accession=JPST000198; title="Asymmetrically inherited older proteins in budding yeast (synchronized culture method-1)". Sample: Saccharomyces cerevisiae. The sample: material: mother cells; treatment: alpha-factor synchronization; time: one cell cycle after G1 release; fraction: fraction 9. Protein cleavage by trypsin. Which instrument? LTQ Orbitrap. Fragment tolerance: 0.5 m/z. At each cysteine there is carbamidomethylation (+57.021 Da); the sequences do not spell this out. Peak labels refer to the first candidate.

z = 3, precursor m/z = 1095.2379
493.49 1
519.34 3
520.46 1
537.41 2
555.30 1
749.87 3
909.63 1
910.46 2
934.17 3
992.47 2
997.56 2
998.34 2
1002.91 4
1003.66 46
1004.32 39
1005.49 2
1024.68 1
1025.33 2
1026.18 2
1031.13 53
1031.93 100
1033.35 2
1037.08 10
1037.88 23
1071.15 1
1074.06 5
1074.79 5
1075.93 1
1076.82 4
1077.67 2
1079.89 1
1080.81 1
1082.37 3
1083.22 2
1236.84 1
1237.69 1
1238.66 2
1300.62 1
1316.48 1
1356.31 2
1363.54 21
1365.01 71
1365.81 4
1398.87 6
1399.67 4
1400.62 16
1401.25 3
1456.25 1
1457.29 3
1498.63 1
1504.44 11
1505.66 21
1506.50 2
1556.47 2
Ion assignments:
749.87,y14^2
1365.01,y27^2
1400.62,y28^2 +A
1505.66,y30^2 +PI
1004.32,y30^3
1037.88,y31^3 +T
1031.93,b22-18^2 or y31-18^3
Likeliest peptide: ATTPIAPGVESASQSISSTPTPVSTDTPLHTVK(+6.02) 90%
Mods: a heavy SILAC label on K33; Molecular formula: C135[13C]6H233N37O52; Precursor mass error: -0.2 ppm; Protein: General negative regulator of transcription subunit 5 (NOT5, Q12514); Protein positions: 261-293; Taxon: Saccharomyces cerevisiae; Precursor neutral mass: 3282.692 Da; Residues the ladder does not order: A1-T2, P4-I5, P7-T19, P20-K33